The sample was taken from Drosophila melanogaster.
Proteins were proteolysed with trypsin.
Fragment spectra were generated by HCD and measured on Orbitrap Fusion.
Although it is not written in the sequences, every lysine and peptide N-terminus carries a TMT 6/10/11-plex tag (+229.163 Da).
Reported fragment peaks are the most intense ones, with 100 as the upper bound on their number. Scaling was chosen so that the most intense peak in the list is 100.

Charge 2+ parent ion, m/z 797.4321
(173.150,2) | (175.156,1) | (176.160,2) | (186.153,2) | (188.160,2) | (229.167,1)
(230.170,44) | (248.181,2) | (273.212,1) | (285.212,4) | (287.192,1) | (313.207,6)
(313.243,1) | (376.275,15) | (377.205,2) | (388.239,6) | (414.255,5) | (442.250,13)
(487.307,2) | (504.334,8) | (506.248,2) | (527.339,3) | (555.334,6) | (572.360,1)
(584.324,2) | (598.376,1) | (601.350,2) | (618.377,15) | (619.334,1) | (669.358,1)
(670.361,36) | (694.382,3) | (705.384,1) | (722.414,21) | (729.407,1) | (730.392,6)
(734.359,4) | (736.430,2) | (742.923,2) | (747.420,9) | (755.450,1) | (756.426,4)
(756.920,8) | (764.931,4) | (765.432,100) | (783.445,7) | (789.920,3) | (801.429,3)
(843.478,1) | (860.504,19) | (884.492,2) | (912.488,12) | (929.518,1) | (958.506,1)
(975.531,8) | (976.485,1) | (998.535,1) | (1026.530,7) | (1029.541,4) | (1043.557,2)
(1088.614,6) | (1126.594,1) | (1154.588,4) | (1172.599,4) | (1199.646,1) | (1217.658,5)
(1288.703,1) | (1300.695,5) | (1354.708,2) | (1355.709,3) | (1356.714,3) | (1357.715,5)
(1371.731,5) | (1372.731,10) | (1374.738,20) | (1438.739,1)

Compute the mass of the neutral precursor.
1592.850 Da, from (m/z − 1.00728) × 2.

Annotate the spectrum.
376.275 -> y1 +K, 504.334 -> y2 +Q, 618.377 -> y3 +N, 747.420 -> y4 +E, 860.504 -> y5 +L, 975.531 -> y6 +D, 1088.614 -> y7 +L, 1217.658 -> y8 +E, 377.205 -> b1 +M[+15.9949], 506.248 -> b2 +E, 619.334 -> b3 +L, 734.359 -> b4 +D, 976.485 -> b6 +LE, 487.307 -> y2-NH3, 601.350 -> y3-NH3, 729.407 -> y4-H2O, 730.392 -> y4-NH3, 843.478 -> y5-NH3, 958.506 -> y6-NH3, 1199.646 -> y8-H2O, 442.250 -> b2-CH4SO, 555.334 -> b3-CH4SO, 670.361 -> b4-CH4SO, 783.445 -> b5-CH4SO, 912.488 -> b6-CH4SO, 1026.530 -> b7-CH4SO, 1154.588 -> b8-CH4SO, 765.432 -> precursor-CH4SO 2+, 230.170 -> whole tag

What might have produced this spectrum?
#1 M[+15.9949]ELDLENQK (0.99)

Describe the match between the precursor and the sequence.
Calculated m/z 797.4316 implies an error of +0.7 ppm.